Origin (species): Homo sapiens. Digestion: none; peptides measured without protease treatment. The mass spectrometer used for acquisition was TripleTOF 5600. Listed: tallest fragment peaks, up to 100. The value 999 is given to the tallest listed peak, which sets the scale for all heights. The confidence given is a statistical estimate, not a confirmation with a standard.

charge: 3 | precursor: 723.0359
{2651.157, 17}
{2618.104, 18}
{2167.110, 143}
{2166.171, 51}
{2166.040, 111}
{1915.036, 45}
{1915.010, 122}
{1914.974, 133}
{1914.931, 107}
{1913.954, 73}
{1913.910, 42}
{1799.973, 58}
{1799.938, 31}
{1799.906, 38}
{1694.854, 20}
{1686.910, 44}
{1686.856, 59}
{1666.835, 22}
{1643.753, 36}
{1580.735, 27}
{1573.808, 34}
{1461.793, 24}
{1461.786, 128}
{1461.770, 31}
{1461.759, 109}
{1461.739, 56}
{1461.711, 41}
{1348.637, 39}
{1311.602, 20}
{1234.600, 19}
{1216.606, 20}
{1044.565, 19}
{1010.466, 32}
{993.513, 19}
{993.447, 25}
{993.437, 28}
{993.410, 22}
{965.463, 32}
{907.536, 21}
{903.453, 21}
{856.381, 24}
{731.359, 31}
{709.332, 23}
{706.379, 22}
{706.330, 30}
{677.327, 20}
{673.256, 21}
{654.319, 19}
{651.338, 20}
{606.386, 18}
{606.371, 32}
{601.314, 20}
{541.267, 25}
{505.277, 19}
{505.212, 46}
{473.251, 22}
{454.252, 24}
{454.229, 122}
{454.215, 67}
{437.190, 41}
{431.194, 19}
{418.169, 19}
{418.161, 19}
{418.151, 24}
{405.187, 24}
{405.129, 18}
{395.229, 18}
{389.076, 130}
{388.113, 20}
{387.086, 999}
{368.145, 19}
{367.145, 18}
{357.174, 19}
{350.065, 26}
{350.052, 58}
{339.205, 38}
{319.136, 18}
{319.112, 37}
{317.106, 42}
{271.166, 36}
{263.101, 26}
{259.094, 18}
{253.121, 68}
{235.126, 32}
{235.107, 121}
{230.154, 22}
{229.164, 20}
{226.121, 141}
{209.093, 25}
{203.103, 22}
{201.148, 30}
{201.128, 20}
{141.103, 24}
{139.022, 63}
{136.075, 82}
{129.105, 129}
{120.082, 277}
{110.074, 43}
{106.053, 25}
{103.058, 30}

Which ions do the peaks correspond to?
106.053,y1 +S
253.121,y2 +F
368.145,y3 +D
706.379,y6 +PKL
317.106,b3 +DSN
418.161,b4 +T
709.332,b6 +KY
856.381,b7 +F
993.447,b8 +H
1234.600,b10 +KL
1348.637,b11 +N
1461.739,b12 +I
731.359,b12++
1686.910,b14 +PK
1799.973,b15 +L
1915.010,b16 +D
235.107,y2-H2O
1216.606,b10-H2O
2167.110,p
110.074,immonium H
120.082,immonium F
136.075,immonium Y

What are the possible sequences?
  DSNTKYFHKLNIPKLDFS (90%)

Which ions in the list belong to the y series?
y1, y2, y3 and y6.